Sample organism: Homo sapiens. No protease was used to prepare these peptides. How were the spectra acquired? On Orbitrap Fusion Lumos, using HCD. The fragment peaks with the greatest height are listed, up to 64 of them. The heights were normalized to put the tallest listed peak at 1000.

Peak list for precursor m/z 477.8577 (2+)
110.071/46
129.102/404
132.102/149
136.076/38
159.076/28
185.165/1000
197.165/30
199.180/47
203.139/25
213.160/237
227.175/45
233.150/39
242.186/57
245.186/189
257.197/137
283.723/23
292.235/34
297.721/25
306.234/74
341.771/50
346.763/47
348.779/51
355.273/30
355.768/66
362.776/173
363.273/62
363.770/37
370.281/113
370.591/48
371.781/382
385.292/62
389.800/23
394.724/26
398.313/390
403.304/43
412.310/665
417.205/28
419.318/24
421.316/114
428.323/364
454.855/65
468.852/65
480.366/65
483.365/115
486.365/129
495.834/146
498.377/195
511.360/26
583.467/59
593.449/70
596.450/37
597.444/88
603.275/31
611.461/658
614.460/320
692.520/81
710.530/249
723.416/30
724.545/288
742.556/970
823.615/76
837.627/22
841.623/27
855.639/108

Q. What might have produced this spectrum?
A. VIKKKIIL, 99%

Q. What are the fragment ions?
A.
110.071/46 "none"
129.102/404 "none"
132.102/149 "y1"
136.076/38 "none"
159.076/28 "none"
185.165/1000 "a2"
197.165/30 "none"
199.180/47 "none"
203.139/25 "none"
213.160/237 "b2"
227.175/45 "y2-H2O"
233.150/39 "none"
242.186/57 "IK internal"
245.186/189 "y2"
257.197/137 "KK internal"
283.723/23 "none"
292.235/34 "none"
297.721/25 "none"
306.234/74 "none"
341.771/50 "none"
346.763/47 "b6-H2O^2+"
348.779/51 "none"
355.273/30 "KII internal"
355.768/66 "b6^2+"
362.776/173 "none"
363.273/62 "none"
363.770/37 "none"
370.281/113 "IKK internal"
370.591/48 "none"
371.781/382 "y6^2+"
385.292/62 "KKK internal"
389.800/23 "none"
394.724/26 "none"
398.313/390 "none"
403.304/43 "b7-H2O^2+"
412.310/665 "b7^2+"
417.205/28 "none"
419.318/24 "none"
421.316/114 "none"
428.323/364 "y7^2+"
454.855/65 "none"
468.852/65 "precursor-H2O^2+"
480.366/65 "none"
483.365/115 "KKII internal"
486.365/129 "y4"
495.834/146 "none"
498.377/195 "IKKK internal"
511.360/26 "none"
583.467/59 "none"
593.449/70 "none"
596.450/37 "none"
597.444/88 "b5"
603.275/31 "none"
611.461/658 "none"
614.460/320 "y5"
692.520/81 "b6-H2O"
710.530/249 "b6"
723.416/30 "none"
724.545/288 "none"
742.556/970 "y6"
823.615/76 "b7"
837.627/22 "none"
841.623/27 "none"
855.639/108 "y7"

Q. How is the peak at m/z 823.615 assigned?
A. m/z 823.615 is due to b7, that is, the first 7 residues (VIKKKII), charge 1+.

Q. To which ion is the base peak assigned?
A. m/z 185.165 is identified as a2, representing the first 2 residues (VI), charge 1+, minus CO.

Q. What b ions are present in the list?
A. b2, b5, b6 and b7.